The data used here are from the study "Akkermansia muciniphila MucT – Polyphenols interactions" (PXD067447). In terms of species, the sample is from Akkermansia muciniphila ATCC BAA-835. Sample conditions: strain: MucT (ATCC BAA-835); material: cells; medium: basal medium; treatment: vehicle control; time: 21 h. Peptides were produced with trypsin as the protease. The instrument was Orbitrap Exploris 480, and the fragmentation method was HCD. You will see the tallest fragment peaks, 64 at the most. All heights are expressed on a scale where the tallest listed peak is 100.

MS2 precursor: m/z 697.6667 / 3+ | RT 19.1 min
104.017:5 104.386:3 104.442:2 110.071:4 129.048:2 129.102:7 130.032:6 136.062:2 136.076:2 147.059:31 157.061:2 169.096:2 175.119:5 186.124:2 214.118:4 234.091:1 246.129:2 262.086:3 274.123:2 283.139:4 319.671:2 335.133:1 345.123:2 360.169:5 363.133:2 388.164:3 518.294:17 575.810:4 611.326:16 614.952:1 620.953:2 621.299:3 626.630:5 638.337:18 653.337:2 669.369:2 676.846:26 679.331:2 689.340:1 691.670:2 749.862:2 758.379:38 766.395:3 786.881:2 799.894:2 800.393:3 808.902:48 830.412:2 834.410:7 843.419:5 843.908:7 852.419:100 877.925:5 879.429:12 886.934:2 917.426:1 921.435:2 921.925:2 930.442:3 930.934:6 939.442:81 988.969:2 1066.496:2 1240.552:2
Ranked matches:
* GGVC(pam)STYMADRLQPGHTAR (strong)
Mods: propionamide on C4
Chemical formula: C86H139N29O28S2
Mass error: -0.1 ppm
Explained intensity: 79%
Bonds covered: 12 of 18
Protein match: assimilatory sulfite reductase (NADPH) (Amuc_0631, B2UPJ1)
Location: 196-214
Measured neutral mass: 2089.978 Da
Residues whose order the peaks leave open: R11-L12, P14-A18
What each peak is:
104.017 5 ?
104.386 3 ?
104.442 2 ?
110.071 4 immonium H
129.048 2 ?
129.102 7 ?
130.032 6 ?
136.062 2 ?
136.076 2 immonium Y
147.059 31 ?
157.061 2 ?
169.096 2 ?
175.119 5 y1
186.124 2 a3
214.118 4 b3
234.091 1 internal C(pam)S-CO
246.129 2 internal VC(pam)-CO
262.086 3 internal C(pam)S
274.123 2 internal VC(pam)
283.139 4 internal QPG
319.671 2 y6^2
335.133 1 ?
345.123 2 internal C(pam)ST-H2O
360.169 5 a4
363.133 2 internal C(pam)ST
388.164 3 b4
518.294 17 y9^2
575.810 4 y10^2
611.326 16 y11^2
614.952 1 ?
620.953 2 ?
621.299 3 ?
626.630 5 y16^3
638.337 18 y6
653.337 2 ?
669.369 2 ?
676.846 26 y12^2
679.331 2 ?
689.340 1 ?
691.670 2 p-H2O^3
749.862 2 y13-NH3^2
758.379 38 y13^2
766.395 3 y7
786.881 2 ?
799.894 2 y14-H2O^2
800.393 3 y14-NH3^2
808.902 48 y14^2
830.412 2 ?
834.410 7 ?
843.419 5 y15-H2O^2
843.908 7 y15-NH3^2
852.419 100 y15^2
877.925 5 ?
879.429 12 ?
886.934 2 ?
917.426 1 ?
921.435 2 ?
921.925 2 ?
930.442 3 y16-H2O^2
930.934 6 y16-NH3^2
939.442 81 y16^2
988.969 2 y17^2
1066.496 2 ?
1240.552 2 ?